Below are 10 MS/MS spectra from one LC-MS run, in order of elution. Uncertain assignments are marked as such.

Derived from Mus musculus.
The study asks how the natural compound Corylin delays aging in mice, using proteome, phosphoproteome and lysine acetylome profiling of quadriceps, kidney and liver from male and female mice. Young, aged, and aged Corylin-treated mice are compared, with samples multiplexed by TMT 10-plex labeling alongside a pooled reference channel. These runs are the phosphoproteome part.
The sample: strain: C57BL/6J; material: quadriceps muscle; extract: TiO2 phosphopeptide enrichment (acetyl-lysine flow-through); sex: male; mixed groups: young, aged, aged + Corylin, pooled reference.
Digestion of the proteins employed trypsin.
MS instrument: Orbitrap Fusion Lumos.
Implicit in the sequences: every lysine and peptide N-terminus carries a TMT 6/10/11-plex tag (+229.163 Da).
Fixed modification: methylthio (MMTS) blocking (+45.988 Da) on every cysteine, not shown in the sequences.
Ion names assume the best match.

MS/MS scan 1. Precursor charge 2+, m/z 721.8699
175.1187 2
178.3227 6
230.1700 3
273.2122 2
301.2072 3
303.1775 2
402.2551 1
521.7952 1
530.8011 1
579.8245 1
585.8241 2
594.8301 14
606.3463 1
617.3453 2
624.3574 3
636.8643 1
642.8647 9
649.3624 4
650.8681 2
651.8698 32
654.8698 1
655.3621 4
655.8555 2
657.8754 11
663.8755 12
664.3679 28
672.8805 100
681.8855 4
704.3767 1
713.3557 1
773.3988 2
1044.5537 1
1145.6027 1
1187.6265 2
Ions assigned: y1 at 175.1187, whole tag at 230.1700, a1 at 273.2122, b1 at 301.2072, y2 at 303.1775, b2 at 402.2551, b8-H3PO4++ at 521.7952, b9-H3PO4++ at 585.8241, b4 at 617.3453, precursor-H3PO4++ at 672.8805, b5 at 704.3767, precursor-NH3++ at 713.3557, b6-H3PO4 at 773.3988, y9-H3PO4 at 1044.5537
Best candidate: ATSQSS(+79.97)IRQR, 95%
Elemental formula: C52[13C]4H101N19[15N]O22P; Measured neutral mass: 1441.725 Da

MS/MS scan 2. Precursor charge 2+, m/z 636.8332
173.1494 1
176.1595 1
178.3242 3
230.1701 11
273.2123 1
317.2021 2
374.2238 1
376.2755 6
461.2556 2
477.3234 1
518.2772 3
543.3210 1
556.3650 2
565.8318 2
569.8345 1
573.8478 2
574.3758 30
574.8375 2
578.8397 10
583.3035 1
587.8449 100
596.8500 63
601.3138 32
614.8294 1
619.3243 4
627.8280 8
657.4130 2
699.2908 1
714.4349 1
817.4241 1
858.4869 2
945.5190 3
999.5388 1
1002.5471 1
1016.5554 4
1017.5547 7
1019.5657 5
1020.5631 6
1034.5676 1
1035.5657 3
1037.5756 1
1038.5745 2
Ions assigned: whole tag at 230.1701, b1 at 317.2021, b2 at 374.2238, y1 at 376.2755, b3 at 461.2556, y2 at 477.3234, b4 at 518.2772, y3-H2O at 556.3650, y3 at 574.3758, precursor-H3PO4++ at 587.8449, b5-H3PO4 at 601.3138, precursor-H2O++ at 627.8280, y4-H3PO4 at 657.4130, b5 at 699.2908, y5-H3PO4 at 714.4349, y7-H3PO4 at 858.4869
Best candidate: SGSGT(+79.97)PTK, 99%
Elemental formula: C45[13C]8H92N11[15N]2O20P; Measured neutral mass: 1271.652 Da

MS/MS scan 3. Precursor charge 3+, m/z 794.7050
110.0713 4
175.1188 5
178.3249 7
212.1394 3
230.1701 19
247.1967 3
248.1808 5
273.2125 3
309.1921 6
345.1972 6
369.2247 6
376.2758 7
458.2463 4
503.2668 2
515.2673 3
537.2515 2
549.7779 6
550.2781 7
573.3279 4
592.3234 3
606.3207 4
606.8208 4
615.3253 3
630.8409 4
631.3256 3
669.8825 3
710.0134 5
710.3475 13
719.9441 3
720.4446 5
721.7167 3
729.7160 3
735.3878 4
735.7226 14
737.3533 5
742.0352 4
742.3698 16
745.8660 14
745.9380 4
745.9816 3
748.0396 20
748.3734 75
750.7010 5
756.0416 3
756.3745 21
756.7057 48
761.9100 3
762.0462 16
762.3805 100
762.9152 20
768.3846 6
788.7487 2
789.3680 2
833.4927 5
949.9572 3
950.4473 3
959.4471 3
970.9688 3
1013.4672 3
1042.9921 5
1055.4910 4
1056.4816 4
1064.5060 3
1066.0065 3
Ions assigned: y1 at 175.1188, whole tag at 230.1701, b1 at 345.1972, y3 at 369.2247, b6++ at 458.2463, b3 at 503.2668, b7++ at 515.2673, y9++ at 537.2515, b8-H3PO4++ at 549.7779, b8-H3PO4++ iso1 at 550.2781, b9-H3PO4++ at 606.3207, b9-H3PO4++ iso1 at 606.8208, b4 at 631.3256, precursor-H3PO4+++ at 762.0462, y9-H2O at 1055.4910, y9-NH3 at 1056.4816
Best candidate: DASQQRNS(+79.97)LPSSCQRPPR, 85%
Elemental formula: C89[13C]4H158N32[15N]O34PS2; Measured neutral mass: 2381.093 Da

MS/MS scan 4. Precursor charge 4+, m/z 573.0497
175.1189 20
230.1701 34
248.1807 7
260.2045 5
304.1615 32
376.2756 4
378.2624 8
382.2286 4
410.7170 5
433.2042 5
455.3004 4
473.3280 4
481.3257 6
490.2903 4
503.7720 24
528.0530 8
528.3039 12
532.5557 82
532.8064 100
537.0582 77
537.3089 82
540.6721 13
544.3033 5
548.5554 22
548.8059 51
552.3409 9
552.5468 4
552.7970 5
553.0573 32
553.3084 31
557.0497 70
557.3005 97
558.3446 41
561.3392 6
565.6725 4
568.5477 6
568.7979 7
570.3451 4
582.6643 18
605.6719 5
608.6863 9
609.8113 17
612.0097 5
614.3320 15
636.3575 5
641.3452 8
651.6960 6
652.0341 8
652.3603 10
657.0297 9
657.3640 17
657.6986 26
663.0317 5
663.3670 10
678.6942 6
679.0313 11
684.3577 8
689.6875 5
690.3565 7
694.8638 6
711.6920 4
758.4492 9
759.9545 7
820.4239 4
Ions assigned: y1 at 175.1189, whole tag at 230.1701, y2 at 304.1615, y3 at 433.2042, y6++ at 503.7720, precursor-H3PO4++++ at 548.5554, precursor-H3PO4++++ iso1 at 548.8059, precursor-CH4SO++++ at 557.0497, precursor-CH4SO++++ iso1 at 557.3005, precursor-H2O++++ at 568.5477, precursor-NH3++++ at 568.7979, y11+++ at 582.6643, y8++ at 609.8113, y10++ at 694.8638
Best candidate: M(+15.99)S(+79.97)KGLPDKSEEER, 90%
Elemental formula: C85[13C]12H165N21[15N]3O34PS; Measured neutral mass: 2288.170 Da

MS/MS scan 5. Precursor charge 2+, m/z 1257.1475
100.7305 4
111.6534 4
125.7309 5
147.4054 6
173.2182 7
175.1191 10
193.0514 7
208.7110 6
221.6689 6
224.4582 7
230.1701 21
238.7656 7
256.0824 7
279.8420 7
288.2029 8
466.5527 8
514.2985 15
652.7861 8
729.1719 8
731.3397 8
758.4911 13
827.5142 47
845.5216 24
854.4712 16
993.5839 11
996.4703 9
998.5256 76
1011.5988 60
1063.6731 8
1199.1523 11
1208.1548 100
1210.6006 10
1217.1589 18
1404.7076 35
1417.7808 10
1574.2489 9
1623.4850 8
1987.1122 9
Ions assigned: y1 at 175.1191, whole tag at 230.1701, y2 at 288.2029, y4 at 514.2985, b3 at 758.4911, b4-H2O at 827.5142, b4 at 845.5216, y8 at 854.4712, y10 at 998.5256, b6-H3PO4 at 1011.5988, precursor-H3PO4++ at 1208.1548, y12 at 1210.6006, y14 at 1404.7076, b10-H3PO4 at 1417.7808
Best candidate: GNKSPS(+79.97)PPPDGSPAATPEIR, 90%
Elemental formula: C100[13C]8H176N27[15N]2O37P; Measured neutral mass: 2512.280 Da

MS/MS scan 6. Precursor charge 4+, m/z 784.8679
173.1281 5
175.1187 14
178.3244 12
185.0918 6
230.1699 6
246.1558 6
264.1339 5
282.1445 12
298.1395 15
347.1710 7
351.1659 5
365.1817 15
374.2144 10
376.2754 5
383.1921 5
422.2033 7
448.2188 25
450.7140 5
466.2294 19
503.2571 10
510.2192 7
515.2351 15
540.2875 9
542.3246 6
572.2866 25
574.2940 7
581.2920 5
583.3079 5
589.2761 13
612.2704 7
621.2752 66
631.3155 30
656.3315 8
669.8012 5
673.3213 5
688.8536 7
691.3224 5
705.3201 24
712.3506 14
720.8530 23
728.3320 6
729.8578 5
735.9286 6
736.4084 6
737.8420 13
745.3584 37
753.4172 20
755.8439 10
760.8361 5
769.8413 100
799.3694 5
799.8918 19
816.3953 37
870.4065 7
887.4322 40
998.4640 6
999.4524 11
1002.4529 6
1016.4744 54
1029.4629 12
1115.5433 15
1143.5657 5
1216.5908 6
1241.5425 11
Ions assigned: y1 at 175.1187, internal PS at 185.0918, whole tag at 230.1699, y2 at 246.1558, internal PPS-H2O at 264.1339, internal PPS at 282.1445, internal PAE at 298.1395, y3 at 374.2144, internal PPST at 383.1921, b5++ at 450.7140, y4 at 503.2571, internal PDPAE at 510.2192, b6++ at 515.2351, b3-H3PO4 at 542.3246, b8-H3PO4++ at 572.2866, y5 at 574.2940, internal PPSTTV at 583.3079, b8-H2O++ at 612.2704, b8++ at 621.2752, y6 at 631.3155, b10-H3PO4++ at 656.3315, b9++ at 669.8012, b10++ at 705.3201, b11-H3PO4++ at 720.8530, y7-NH3 at 728.3320, y7 at 745.3584, b11-H2O++ at 760.8361, b11++ at 769.8413, y8-NH3 at 799.3694, y16++ at 799.8918, y8 at 816.3953, y9-NH3 at 870.4065, y9 at 887.4322, y10-H2O at 998.4640, y10-NH3 at 999.4524, b16-H2O++ at 1002.4529, y10 at 1016.4744, b6 at 1029.4629, y11 at 1115.5433, b8-H3PO4 at 1143.5657, y12 at 1216.5908, b8 at 1241.5425
Best candidate: RSS(+79.97)LM(+15.99)EPDPAEPPSTTVEAANGAEQAR, 55%; or RS(+79.97)SLM(+15.99)EPDPAEPPSTTVEAANGAEQAR, 40%
Same sequence; the site is what is uncertain.
Measured neutral mass: 3135.442 Da

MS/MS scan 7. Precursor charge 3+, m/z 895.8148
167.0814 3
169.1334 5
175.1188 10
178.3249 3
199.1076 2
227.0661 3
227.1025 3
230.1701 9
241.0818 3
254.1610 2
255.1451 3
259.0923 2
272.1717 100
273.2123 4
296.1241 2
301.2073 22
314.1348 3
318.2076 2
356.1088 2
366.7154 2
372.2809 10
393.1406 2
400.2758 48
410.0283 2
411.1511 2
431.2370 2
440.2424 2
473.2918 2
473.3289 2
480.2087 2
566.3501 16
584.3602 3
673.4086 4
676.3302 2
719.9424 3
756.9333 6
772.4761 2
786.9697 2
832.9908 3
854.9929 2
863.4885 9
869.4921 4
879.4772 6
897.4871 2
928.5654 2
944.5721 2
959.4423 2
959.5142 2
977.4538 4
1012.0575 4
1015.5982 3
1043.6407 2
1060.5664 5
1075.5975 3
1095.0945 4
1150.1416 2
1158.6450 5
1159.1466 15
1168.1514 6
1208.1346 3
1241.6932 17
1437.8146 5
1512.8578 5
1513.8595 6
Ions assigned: y1 at 175.1188, internal EP-CO at 199.1076, internal EP at 227.1025, whole tag at 230.1701, y2-H2O at 254.1610, y2-NH3 at 255.1451, y2 at 272.1717, a1 at 273.2123, internal PES-H2O at 296.1241, b1 at 301.2073, internal PES at 314.1348, a2 at 372.2809, b2 at 400.2758, internal KD at 473.2918, b4-H2O at 566.3501, b4 at 584.3602, internal SIKD at 673.4086, y12++ at 756.9333, y14++ at 854.9929, b7-H3PO4 at 879.4772, y6 at 944.5721, b7-H2O at 959.4423, b7 at 977.4538, y7 at 1043.6407, b9-H3PO4 at 1075.5975, b19-H3PO4++ at 1158.6450, y12 at 1512.8578, y12 iso1 at 1513.8595
Best candidate: AVPSPS(+79.97)EPVPESGVVSIKDPR, 70%; or AVPS(+79.97)PSEPVPESGVVSIKDPR, 30%
Same sequence; the site is what is uncertain.
Measured neutral mass: 2684.423 Da

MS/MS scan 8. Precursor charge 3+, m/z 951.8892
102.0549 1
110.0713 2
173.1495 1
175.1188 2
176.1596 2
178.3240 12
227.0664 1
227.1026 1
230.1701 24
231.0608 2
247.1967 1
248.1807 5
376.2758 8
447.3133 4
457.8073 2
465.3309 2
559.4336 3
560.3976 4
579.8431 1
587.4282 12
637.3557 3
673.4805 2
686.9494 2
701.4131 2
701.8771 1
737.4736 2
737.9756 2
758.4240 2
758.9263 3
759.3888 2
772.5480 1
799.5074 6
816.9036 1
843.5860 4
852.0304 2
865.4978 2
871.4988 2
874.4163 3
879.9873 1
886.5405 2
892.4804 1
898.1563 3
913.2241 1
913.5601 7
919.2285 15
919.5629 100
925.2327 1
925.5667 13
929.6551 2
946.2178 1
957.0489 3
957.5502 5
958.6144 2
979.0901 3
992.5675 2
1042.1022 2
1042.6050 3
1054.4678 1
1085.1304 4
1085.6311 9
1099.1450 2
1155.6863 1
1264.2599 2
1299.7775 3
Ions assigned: imm E at 102.0549, whole tag at 230.1701, y1 at 376.2758, y2 at 447.3133, a1 at 559.4336, y3 at 560.3976, b1 at 587.4282, y4 at 673.4805, y9++ at 686.9494, y10++ at 737.4736, y10++ iso1 at 737.9756, y5 at 772.5480, b3 at 799.5074, y6 at 843.5860, b4 at 886.5405, precursor-H3PO4+++ at 919.2285, precursor-NH3+++ at 946.2178, b12-H3PO4++ at 957.0489, b12-H3PO4++ iso1 at 957.5502, y7 at 958.6144, y15-H3PO4++ at 979.0901, b13-H3PO4++ at 992.5675, b14-H3PO4++ at 1042.1022, b14-H3PO4++ iso1 at 1042.6050, y17-H3PO4++ at 1085.1304, y17-H3PO4++ iso1 at 1085.6311
Best candidate: KPDSVS(+79.97)VETGKDAVILAK, 80%; or KPDSVSVET(+79.97)GKDAVILAK, 15%; or KPDS(+79.97)VSVETGKDAVILAK, 5%
Same sequence; the site is what is uncertain.
Measured neutral mass: 2852.646 Da

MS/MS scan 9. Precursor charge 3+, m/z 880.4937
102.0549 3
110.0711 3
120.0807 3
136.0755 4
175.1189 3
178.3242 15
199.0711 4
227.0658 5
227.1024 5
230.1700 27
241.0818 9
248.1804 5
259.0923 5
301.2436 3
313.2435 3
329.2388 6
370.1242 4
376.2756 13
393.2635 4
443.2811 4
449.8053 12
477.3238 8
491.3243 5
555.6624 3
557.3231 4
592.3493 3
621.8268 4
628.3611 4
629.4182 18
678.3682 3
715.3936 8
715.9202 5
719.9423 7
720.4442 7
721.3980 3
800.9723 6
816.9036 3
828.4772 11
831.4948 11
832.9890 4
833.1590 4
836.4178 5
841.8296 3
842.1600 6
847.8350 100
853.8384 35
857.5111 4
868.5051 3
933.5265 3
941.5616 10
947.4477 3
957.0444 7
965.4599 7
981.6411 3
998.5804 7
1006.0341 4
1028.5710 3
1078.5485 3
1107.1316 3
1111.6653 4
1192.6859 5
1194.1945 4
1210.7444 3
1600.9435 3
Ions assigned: imm Y at 136.0755, whole tag at 230.1700, a1 at 301.2436, b1 at 329.2388, y1 at 376.2756, y5++ at 393.2635, b2 at 443.2811, y6++ at 449.8053, y7-H3PO4++ at 491.3243, b3 at 557.3231, b4 at 628.3611, y4 at 629.4182, b5 at 715.3936, y11-H3PO4++ at 715.9202, y13-H3PO4++ at 800.9723, b6 at 828.4772, precursor-H3PO4+++ at 847.8350, y14-H3PO4++ at 857.5111, b7 at 941.5616, b16-H3PO4++ at 957.0444, y7-H3PO4 at 981.6411, b8 at 998.5804, b16++ at 1006.0341, y19-H3PO4++ at 1107.1316, b9 at 1111.6653, y9-H3PO4 at 1210.7444, y13-H3PO4 at 1600.9435
Best candidate: VNNASLIGLGYTQT(+79.97)LRPGVK, 95%
Elemental formula: C109[13C]8H198N29[15N]2O35P; Measured neutral mass: 2638.459 Da

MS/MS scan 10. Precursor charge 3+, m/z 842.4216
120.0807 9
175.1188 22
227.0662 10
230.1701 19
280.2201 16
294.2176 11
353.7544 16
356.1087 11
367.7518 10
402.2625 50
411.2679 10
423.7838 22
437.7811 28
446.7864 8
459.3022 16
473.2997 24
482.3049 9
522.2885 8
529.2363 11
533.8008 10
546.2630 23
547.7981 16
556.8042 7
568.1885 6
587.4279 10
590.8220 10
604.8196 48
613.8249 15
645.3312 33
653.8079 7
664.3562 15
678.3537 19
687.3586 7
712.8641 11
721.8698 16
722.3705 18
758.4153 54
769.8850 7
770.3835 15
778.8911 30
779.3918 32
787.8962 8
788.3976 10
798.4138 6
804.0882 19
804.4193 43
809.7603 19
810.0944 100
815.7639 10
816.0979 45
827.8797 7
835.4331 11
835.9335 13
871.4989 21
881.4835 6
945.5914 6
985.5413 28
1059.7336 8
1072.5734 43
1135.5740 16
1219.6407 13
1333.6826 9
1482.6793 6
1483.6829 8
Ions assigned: imm F at 120.0807, y1 at 175.1188, whole tag at 230.1701, b1++ at 294.2176, b2++ at 367.7518, b3-H3PO4++ at 402.2625, b4-H3PO4++ at 437.7811, b5-H3PO4++ at 473.2997, b5++ at 522.2885, y4-NH3 at 529.2363, y4 at 546.2630, b6-H3PO4++ at 547.7981, b1 at 587.4279, b7-H3PO4++ at 604.8196, y5 at 645.3312, b7++ at 653.8079, b8-H3PO4++ at 678.3537, b9-H3PO4++ at 721.8698, b9-H3PO4++ iso1 at 722.3705, y6 at 758.4153, b10-H3PO4++ at 778.8911, b10-H3PO4++ iso1 at 779.3918, precursor-H3PO4+++ at 809.7603, b10++ at 827.8797, b11-H3PO4++ at 835.4331, b11-H3PO4++ iso1 at 835.9335, y7 at 871.4989, b5-H3PO4 at 945.5914, y8 at 985.5413, y9 at 1072.5734, y10 at 1219.6407, y11 at 1333.6826, y12 at 1482.6793, y12 iso1 at 1483.6829
Best candidate: KFS(+79.97)AACNFSNILVNQER, 99%
Elemental formula: C101[13C]8H176N27[15N]2O33PS2; Measured neutral mass: 2524.243 Da